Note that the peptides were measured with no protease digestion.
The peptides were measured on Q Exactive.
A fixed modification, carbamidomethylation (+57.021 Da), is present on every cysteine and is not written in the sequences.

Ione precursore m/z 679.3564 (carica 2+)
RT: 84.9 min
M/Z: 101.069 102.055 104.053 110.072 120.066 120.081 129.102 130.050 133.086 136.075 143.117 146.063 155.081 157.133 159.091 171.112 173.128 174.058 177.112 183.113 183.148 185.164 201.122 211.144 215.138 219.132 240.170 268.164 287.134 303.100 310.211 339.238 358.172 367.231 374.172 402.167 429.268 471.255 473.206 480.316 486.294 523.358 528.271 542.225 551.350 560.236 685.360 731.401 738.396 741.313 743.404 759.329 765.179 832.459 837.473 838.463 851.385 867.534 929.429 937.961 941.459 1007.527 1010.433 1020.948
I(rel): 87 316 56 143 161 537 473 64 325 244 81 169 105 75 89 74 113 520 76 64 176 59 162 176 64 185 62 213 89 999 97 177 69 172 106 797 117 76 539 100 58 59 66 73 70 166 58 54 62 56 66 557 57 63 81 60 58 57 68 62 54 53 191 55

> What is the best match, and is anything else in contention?
(ac)-MEVASQALGPLVT
Match confidence: 99%

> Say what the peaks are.
120.066  y1 +T
219.132  y2 +V
429.268  y4 +PL
486.294  y5 +G
174.058  b1 +(ac)-M
303.100  b2 +E
402.167  b3 +V
473.206  b4 +A
560.236  b5 +S
759.329  b7 +QA
929.429  b9 +LG
102.055  y1-H2O
201.122  y2-H2O
542.225  b5-H2O
741.313  b7-H2O
146.063  a1
374.172  a3
143.117  internal VA-CO
155.081  internal GP
171.112  internal VA
183.148  internal PL-CO
211.144  internal PL
268.164  internal LGP
287.134  internal ASQ
310.211  internal PLV
358.172  internal ASQA
367.231  internal GPLV
101.069  Imm-Q
104.053  Imm-M

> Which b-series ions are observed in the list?
b1, b2, b3, b4, b5, b7 and b9.

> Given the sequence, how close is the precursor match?
Since the calculated m/z is 679.3552, the error works out to +1.7 ppm.